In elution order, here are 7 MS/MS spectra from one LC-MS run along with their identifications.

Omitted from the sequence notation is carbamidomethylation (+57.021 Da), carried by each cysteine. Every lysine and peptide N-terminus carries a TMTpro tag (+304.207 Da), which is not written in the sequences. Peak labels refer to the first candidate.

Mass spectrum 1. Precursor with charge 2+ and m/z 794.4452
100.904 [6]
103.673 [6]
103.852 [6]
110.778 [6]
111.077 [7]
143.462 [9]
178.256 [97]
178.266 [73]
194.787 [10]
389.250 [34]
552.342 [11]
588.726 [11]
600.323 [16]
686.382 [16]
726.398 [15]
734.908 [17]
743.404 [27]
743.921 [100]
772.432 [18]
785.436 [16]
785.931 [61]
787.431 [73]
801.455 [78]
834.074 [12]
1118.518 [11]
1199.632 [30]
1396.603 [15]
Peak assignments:
- y3 +LRT, 389.25
- y6 +PAE, 686.38
- y7 +T, 787.43
- b4, 801.46
- b8, 1199.63
- b8(2+), 600.32
- b10(2+) +LR, 734.91
- b10-NH3(2+), 726.40
- parent-H2O(2+), 785.44
- parent-NH3(2+), 785.93
First choice: RQPDTPAELRT
ID confidence: 90%
Lower-ranked matches: none found
Molecular formula: C61[13C]7H115N19[15N]2O22 | Share of listed intensity explained: 46% | Source protein: Maleylacetoacetate isomerase (Gstz1, Q9WVL0) | Residues: 206-216

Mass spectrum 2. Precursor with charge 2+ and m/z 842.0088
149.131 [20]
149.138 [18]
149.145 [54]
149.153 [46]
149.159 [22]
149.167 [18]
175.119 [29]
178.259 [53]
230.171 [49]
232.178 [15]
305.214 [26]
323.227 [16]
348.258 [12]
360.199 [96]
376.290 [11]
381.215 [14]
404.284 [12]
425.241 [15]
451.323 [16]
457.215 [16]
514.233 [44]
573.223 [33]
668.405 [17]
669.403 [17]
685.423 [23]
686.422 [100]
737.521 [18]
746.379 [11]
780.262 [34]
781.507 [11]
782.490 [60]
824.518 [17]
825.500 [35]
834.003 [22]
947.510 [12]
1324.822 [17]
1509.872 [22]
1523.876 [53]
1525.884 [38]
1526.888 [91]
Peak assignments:
- y1 +R, 175.12
- y3 +AN, 360.20
- y7, 746.38
- b1 +K, 737.52
- y4-H2O, 457.22
- tag ion, 305.21
First choice: KVTGTLDANR
ID confidence: 90%
Lower-ranked matches: none found
Molecular formula: C60[13C]14H129N17[15N]4O22 | Share of listed intensity explained: 16% | Source protein: Fascin (Fscn1, Q61553) | Residues: 399-408

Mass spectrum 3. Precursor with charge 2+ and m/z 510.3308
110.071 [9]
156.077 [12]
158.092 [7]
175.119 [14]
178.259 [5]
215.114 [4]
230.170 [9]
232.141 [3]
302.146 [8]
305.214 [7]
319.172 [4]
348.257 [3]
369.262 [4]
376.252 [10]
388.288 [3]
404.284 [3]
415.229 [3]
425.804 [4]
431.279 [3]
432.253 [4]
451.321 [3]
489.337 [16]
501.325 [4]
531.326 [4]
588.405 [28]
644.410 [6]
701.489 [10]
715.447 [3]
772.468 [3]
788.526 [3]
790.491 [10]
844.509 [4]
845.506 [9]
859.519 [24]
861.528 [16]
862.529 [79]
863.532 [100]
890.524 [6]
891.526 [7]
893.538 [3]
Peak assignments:
- y1 +R, 175.12
- y2 +G, 232.14
- y3 +S, 319.17
- y4 +I, 432.25
- y5 +V, 531.33
- y6 +L, 644.41
- b1 +A, 376.25
- b2 +L, 489.34
- b3 +V, 588.41
- b4 +I, 701.49
- b5 +S, 788.53
- y1-NH3, 158.09
- y2-NH3, 215.11
- y3-NH3, 302.15
- y4-NH3, 415.23
- a1, 348.26
- parent-H2O(2+), 501.33
- tag ion, 305.21
First choice: ALVISGR
ID confidence: 99%
Lower-ranked matches: none found
Molecular formula: C39[13C]7H83N11[15N]2O12 | Share of listed intensity explained: 30% | Source protein: Zinc finger CCCH domain-containing protein 15 (Zc3h15, Q3TIV5) | Residues: 286-292

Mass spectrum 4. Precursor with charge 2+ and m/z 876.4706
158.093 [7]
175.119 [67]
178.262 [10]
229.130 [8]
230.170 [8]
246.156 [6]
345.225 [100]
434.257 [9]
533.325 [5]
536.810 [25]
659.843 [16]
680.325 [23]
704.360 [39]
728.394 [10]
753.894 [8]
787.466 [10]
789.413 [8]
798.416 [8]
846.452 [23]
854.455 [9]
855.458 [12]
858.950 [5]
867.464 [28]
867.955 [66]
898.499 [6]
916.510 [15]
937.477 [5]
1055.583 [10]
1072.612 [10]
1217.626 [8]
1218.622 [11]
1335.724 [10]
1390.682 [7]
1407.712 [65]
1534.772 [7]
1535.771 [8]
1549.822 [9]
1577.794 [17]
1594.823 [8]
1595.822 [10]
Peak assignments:
- y1 +R, 175.12
- y2 +A, 246.16
- y3 +V, 345.23
- y7, 787.47
- y8 +E, 916.51
- y9 +R, 1072.61
- y9(2+), 536.81
- y11(2+) +MD, 659.84
- b1 +E, 434.26
- b3 +MD, 680.33
- b9, 1407.71
- b9(2+), 704.36
- b10(2+) +V, 753.89
- b11(2+) +A, 789.41
- y1-NH3, 158.09
- y2-NH3, 229.13
- y8-H2O, 898.50
- y9-NH3, 1055.58
- b9-NH3, 1390.68
- parent-H2O(2+), 867.46
- parent-NH3(2+), 867.96
First choice: EMDRETLIDVAR
ID confidence: 99%
Lower-ranked matches: none found
Molecular formula: C67[13C]7H127N19[15N]2O25S | Share of listed intensity explained: 74% | Source protein: T-complex protein 1 subunit zeta (Cct6a, P80317) | Residues: 142-153

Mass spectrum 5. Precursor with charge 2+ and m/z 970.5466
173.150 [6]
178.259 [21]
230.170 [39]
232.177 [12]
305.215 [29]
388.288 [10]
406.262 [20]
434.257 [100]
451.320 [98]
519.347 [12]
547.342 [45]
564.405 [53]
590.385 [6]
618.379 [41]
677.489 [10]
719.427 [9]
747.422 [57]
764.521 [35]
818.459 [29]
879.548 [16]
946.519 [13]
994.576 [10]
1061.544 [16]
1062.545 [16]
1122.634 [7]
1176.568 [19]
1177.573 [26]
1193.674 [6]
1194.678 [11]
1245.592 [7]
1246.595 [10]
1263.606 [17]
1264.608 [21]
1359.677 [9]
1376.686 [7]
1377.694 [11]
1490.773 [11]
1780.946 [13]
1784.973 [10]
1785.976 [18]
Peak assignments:
- y1 +K, 451.32
- y2 +L, 564.41
- y3 +I, 677.49
- y4 +S, 764.52
- y5 +D, 879.55
- y6 +D, 994.58
- y7 +Q, 1122.63
- y8 +A, 1193.67
- b1 +E, 434.26
- b2 +L, 547.34
- b3 +A, 618.38
- b4 +E, 747.42
- b5 +A, 818.46
- b6 +Q, 946.52
- b7 +D, 1061.54
- b8 +D, 1176.57
- b9 +S, 1263.61
- b10 +I, 1376.69
- b9-H2O, 1245.59
- a1, 406.26
- a2, 519.35
- a3, 590.39
- a4, 719.43
- tag ion, 305.22
- b7 13C, 1062.55
- b8 13C, 1177.57
- b9-H2O 13C, 1246.60
- b9 13C, 1264.61
- b10 13C, 1377.69
First choice: ELAEAQDDSILK
ID confidence: 99%
Lower-ranked matches: none found
Molecular formula: C72[13C]14H144N16[15N]4O29 | Share of listed intensity explained: 82% | Source protein: ATP synthase F(0) complex subunit e, mitochondrial (Atp5me, Q06185) | Residues: 60-71

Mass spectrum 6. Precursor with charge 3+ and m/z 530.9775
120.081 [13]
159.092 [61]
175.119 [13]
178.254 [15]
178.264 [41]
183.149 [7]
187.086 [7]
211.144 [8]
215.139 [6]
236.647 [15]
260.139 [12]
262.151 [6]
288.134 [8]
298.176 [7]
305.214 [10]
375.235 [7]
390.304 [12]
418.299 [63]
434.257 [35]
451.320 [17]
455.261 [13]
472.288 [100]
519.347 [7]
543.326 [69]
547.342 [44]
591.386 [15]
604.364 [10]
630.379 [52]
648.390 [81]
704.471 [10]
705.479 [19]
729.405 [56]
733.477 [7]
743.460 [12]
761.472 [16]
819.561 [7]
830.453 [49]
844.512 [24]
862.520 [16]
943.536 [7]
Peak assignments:
- y1 +R, 175.12
- y2 +S, 262.15
- y3 +L, 375.24
- y4 +P, 472.29
- y4(2+), 236.65
- y5 +A, 543.33
- y6 +W, 729.41
- y7 +T, 830.45
- y8 +I, 943.54
- b1 +E, 434.26
- b2 +L, 547.34
- b3 +T, 648.39
- b4 +I, 761.47
- b5 +T, 862.52
- y4-NH3, 455.26
- b3-H2O, 630.38
- b4-H2O, 743.46
- b5-H2O, 844.51
- a2, 519.35
- a4, 733.48
- internal PL-CO, 183.15
- internal PL, 211.14
- internal LT, 215.14
- internal TW-CO, 260.14
- internal TW, 288.13
- internal PLS, 298.18
- imm(W), 159.09
- tag ion, 305.21
First choice: ELTITWAPLSR
ID confidence: 99%
Lower-ranked matches: none found
Molecular formula: C67[13C]7H120N16[15N]2O20 | Share of listed intensity explained: 77% | Source protein: Contactin-1 (Cntn1, P12960) | Residues: 724-734

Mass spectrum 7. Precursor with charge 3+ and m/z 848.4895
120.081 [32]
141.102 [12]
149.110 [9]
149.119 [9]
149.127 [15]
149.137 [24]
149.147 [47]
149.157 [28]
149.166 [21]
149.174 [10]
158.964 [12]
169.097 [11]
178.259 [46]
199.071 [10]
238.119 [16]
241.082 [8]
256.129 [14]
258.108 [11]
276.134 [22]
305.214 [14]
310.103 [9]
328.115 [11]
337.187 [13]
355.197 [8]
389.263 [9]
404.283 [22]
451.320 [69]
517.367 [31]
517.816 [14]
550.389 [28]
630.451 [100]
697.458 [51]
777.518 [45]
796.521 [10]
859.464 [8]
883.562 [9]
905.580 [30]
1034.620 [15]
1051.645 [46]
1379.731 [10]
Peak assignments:
- y1 +K, 451.32
- y2 +V, 550.39
- y3 +F, 697.46
- y4 +V, 796.52
- y5 +S, 883.56
- y7 +PA, 1051.65
- b1 +V, 404.28
- b2 +L, 517.37
- b3 +I, 630.45
- b4 +F, 777.52
- b5 +Q, 905.58
- b6 +E, 1034.62
- b9 +ESE, 1379.73
- y7-NH3(2+), 517.82
- internal PA-CO, 141.10
- internal PA, 169.10
- internal PAS-H2O, 238.12
- internal PAS, 256.13
- internal QE, 258.11
- internal FQ, 276.13
- internal PASV, 355.20
- imm(F), 120.08
- tag ion, 305.21
First choice: VLIFQEESEIPASVFVK
ID confidence: 99%
Lower-ranked matches: none found
Molecular formula: C107[13C]14H193N21[15N]4O33 | Share of listed intensity explained: 68% | Source protein: Caveolae-associated protein 2 (Cavin2, Q63918) | Residues: 157-173

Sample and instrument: Source species: Mus musculus. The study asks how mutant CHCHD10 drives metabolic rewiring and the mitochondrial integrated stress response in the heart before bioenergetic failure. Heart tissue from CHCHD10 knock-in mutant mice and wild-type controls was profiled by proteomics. The sample: material: heart. The proteins had been digested by trypsin. Instrument: Orbitrap Fusion Lumos; fragmentation: HCD.